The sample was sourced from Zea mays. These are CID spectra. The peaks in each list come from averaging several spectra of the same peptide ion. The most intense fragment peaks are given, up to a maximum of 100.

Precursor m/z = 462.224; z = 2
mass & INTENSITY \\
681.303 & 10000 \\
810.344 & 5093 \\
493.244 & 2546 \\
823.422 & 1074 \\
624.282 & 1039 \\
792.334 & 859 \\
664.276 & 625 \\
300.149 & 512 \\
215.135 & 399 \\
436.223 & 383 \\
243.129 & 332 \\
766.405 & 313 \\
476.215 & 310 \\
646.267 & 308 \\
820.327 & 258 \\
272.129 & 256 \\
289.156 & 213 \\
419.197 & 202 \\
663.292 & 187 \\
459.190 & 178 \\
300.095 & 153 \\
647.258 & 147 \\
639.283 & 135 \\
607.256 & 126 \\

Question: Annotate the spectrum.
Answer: 215.135 (a2); 243.129 (b2); 272.129 (y2-17); 289.156 (y2); 300.149 (b3); 419.197 (y3-17); 436.223 (y3); 476.215 (y4-17); 493.244 (y4); 607.256 (y5-17); 624.282 (y5); 664.276 (y6-17); 681.303 (y6); 792.334 (y7-18); 810.344 (y7)

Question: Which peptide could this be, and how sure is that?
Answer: LEGMGFNR
Assignment confidence: firm, 99%

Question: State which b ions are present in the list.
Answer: b2 and b3.